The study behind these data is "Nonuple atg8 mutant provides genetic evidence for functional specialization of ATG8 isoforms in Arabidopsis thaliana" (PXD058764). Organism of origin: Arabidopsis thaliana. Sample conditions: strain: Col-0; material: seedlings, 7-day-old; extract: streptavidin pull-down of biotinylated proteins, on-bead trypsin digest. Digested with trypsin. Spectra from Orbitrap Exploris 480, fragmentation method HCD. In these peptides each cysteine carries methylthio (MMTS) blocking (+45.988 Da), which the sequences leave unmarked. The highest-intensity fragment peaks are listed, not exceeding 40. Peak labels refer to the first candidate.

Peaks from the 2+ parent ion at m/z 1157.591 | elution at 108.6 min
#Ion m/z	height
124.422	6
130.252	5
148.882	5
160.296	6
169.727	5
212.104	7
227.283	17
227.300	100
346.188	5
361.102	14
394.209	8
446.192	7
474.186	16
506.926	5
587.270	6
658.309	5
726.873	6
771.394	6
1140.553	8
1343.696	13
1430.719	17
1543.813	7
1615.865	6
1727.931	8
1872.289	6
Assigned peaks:
| m/z | ion |
|---|---|
| 1343.696 | y13 |
| 1430.719 | y14 |
| 1543.813 | y15 |
| 1727.931 | y17 |
| 212.104 | b2 |
| 361.102 | b3 |
| 474.186 | b4 |
| 587.270 | b5 |
| 771.394 | b7 |
| 446.192 | a4 |
Peptide matches:
  PNCIILAISPANQDLATSDAIK: 0.45
  PNCIILAISPANQDIATSDAIK: 0.45
Measured neutral mass: 2313.167 Da